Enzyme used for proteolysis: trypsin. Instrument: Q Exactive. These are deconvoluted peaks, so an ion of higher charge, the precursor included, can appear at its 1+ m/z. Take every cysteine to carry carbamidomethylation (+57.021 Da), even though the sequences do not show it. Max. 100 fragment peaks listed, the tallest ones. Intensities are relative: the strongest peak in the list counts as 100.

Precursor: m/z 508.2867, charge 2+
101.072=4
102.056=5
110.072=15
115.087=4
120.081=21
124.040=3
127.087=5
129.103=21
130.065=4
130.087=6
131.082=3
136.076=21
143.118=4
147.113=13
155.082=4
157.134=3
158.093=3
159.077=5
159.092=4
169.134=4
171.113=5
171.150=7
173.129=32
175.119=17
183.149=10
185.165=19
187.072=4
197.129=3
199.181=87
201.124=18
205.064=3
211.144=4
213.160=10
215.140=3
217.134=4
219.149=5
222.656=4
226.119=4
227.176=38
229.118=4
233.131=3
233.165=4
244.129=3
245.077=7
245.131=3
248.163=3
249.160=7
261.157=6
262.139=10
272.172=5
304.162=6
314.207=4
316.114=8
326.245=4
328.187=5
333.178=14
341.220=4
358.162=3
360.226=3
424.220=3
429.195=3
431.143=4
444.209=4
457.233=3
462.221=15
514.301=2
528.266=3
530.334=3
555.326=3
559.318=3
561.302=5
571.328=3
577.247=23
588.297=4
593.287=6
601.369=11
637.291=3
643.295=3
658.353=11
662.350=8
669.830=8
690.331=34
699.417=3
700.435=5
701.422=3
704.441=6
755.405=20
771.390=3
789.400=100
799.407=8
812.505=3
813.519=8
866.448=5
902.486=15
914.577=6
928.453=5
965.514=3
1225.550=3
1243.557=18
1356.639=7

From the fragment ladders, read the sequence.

The precursor's neutral mass is 1014.559 Da, given m/z 508.2867 and charge 2+.

y series, read from the C-terminus, beginning at water plus a proton (19.018):
y1 147.113: +128.095 = K
y2 262.139: +115.026 = D
y3 333.178: +71.039 = A
y4 462.221: +129.043 = E
y5 577.247: +115.026 = D
y6 690.331: +113.084 = L/I
y7 789.400: +99.069 = V
y8 902.486: +113.086 = L/I
Taking the last y ion from MH+ leaves 113.08 = L/I

The b ladder begins at 1.007 (a proton) and is read from the N-terminus:
b2 227.176: +226.169 = tentatively L/I + L/I
b3 326.245: +99.069 = V

The peptide matched here is IIVLDEADK; its mass is calculated as 1014.560 Da. The masses do not tell L from I, so that choice is not read from the ladders.

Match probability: 0.99
Ion assignments: y1 147.113 | y2 262.139 | y3 333.178 | y4 462.221 | y5 577.247 | y6 690.331 | y7 789.400 | y8 902.486 | b2 227.176 | b3 326.245 | y1-18 129.103 | y1-17 130.087 | y2-18 244.129 | y4-18 444.209 | y7-18 771.390 | a2 199.181 | internal-DEA 316.114 | internal-VLD 328.187 | internal-LDE 358.162 | internal-DEAD 431.143 | internal-VLDE 457.233 | immonium E 102.056